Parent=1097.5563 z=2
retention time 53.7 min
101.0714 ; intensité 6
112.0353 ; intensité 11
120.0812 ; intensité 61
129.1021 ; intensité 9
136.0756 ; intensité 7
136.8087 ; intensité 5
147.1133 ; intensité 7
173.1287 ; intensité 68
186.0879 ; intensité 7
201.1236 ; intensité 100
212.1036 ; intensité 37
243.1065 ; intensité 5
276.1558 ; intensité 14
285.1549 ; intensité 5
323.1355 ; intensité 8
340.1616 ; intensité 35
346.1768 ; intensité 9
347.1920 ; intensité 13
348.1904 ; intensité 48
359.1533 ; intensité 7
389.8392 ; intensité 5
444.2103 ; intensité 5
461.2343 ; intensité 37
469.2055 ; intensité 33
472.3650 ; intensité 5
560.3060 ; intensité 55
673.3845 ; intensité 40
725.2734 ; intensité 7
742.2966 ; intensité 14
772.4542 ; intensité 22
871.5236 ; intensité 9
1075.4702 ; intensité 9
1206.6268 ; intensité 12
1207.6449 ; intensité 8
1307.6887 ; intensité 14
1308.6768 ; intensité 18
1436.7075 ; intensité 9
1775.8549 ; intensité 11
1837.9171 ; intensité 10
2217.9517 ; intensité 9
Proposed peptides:
#1 TVFAPNQETGDYVVIVNAEK - 0.99
Modified residues: none
Formula: C98H152N24O33
Intensity explained: 85%
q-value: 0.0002
Protein match: Large ribosomal subunit protein uL13 (rplM, S6A7W0)
Position in protein: 42-61
Neutral mass: 2193.098 Da
Fragment ions: 101.0714 -> Q immonium; 120.0812 -> F immonium; 129.1021 -> y1-H2O; 136.0756 -> Y immonium; 147.1133 -> y1; 173.1287 -> a2; 186.0879 -> internal NA; 201.1236 -> b2; 212.1036 -> internal PN; 243.1065 -> internal NQ; 276.1558 -> y2; 285.1549 -> internal VNA; 340.1616 -> internal PNQ; 347.1920 -> y3; 348.1904 -> b3; 359.1533 -> internal QET; 444.2103 -> y4-NH3; 461.2343 -> y4; 469.2055 -> internal PNQE; 560.3060 -> y5; 673.3845 -> y6; 772.4542 -> y7; 871.5236 -> y8; 1206.6268 -> y11; 1307.6887 -> y12; 1436.7075 -> y13; 1775.8549 -> y16

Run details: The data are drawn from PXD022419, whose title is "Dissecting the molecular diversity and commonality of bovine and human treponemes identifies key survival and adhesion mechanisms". Proteins were proteolysed with trypsin. Acquisition instrument: Q Exactive.